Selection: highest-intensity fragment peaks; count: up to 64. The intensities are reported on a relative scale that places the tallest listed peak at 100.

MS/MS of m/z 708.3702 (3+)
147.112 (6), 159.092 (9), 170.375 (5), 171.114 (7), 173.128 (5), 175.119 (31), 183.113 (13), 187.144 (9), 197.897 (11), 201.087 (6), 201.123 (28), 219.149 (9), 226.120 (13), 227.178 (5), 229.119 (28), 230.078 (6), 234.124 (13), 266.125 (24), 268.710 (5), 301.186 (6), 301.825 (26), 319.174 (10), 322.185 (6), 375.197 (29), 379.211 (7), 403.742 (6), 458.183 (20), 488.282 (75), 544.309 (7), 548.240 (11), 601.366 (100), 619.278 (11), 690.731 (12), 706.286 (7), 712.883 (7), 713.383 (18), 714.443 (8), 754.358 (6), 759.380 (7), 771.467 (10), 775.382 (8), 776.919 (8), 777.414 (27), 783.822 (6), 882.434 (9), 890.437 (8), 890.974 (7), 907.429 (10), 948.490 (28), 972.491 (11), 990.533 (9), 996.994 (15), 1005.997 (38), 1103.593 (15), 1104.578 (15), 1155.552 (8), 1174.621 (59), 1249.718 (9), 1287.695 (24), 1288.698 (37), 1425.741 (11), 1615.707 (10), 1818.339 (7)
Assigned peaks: 159.092 = immonium W, 171.114 = int. LG, 175.119 = y1, 201.087 = int. AE, 201.123 = a2, 229.119 = b2, 230.078 = int. DN, 266.125 = int. GAH, 301.186 = y5++, 322.185 = int. AHL, 375.197 = y3, 458.183 = b4, 488.282 = y4, 601.366 = y5, 712.883 = y12++, 714.443 = y6, 771.467 = y7, 776.919 = y14++, 996.994 = y18-NH3++, 1103.593 = y9, 1174.621 = y10, 1287.695 = y11, 1288.698 = y11 iso1
Candidate: IDDNLGAHLANW[+31.9898]GIILAER
Certainty: probable, 85%
Runners-up: other, unlikely, 15%
Calculated monoisotopic mass: 2122.0807 Da
Error: +3.8 ppm
Share of listed intensity explained: 56%
Backbone bonds with an ion: 13 of 18
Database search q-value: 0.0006
Protein: Ubiquitin carboxyl-terminal hydrolase (SMACR_09023, A0A8S8ZXH7)
Measured neutral mass: 2122.089 Da

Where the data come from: The specimen is from Sordaria macrospora. Proteins were cut into peptides with trypsin.